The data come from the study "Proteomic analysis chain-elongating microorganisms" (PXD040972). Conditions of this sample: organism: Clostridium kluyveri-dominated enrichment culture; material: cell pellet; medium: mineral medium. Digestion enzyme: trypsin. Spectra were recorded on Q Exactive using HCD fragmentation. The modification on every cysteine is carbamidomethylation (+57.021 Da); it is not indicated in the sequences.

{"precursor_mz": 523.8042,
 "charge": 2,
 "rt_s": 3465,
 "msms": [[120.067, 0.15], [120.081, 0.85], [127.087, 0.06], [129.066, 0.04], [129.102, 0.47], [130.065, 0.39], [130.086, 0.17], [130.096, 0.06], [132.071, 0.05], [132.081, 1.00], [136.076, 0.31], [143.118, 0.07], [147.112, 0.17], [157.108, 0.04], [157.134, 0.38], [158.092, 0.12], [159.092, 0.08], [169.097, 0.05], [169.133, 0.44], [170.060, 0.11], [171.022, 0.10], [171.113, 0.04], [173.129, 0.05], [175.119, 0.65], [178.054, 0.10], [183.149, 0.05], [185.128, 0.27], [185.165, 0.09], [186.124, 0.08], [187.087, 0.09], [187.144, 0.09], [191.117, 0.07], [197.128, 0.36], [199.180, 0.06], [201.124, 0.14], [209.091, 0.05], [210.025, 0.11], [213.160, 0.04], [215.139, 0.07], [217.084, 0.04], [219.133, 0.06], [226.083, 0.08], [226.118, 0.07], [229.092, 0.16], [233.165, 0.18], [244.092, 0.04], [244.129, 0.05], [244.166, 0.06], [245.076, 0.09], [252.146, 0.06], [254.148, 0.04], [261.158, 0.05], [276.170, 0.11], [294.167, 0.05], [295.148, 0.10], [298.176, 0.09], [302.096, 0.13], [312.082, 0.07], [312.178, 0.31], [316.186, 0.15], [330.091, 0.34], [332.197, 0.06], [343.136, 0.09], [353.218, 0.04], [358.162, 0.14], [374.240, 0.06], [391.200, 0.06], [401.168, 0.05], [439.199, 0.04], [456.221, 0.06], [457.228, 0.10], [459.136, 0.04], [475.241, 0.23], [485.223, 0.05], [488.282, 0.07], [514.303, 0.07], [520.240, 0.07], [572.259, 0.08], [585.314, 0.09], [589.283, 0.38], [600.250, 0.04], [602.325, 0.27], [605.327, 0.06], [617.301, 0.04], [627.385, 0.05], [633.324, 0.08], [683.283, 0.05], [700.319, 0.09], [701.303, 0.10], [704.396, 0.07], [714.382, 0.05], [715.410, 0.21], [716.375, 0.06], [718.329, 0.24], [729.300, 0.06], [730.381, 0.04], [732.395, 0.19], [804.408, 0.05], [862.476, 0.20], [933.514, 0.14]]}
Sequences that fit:
* IAFINNNIK: 0.98
Elemental formula: C48H79N13O13
Theoretical neutral mass: 1045.5920 Da
Explained intensity: 25%
Measured neutral mass: 1045.594 Da
Ion assignments: 147.112 -> y1, 374.240 -> y3, 488.282 -> y4, 602.325 -> y5, 715.410 -> y6, 862.476 -> y7, 933.514 -> y8, 185.128 -> b2, 332.197 -> b3, 129.102 -> y1-H2O, 130.086 -> y1-NH3, 157.134 -> a2, 343.136 -> int. NNN, 456.221 -> int. INNN, 120.081 -> Imm-F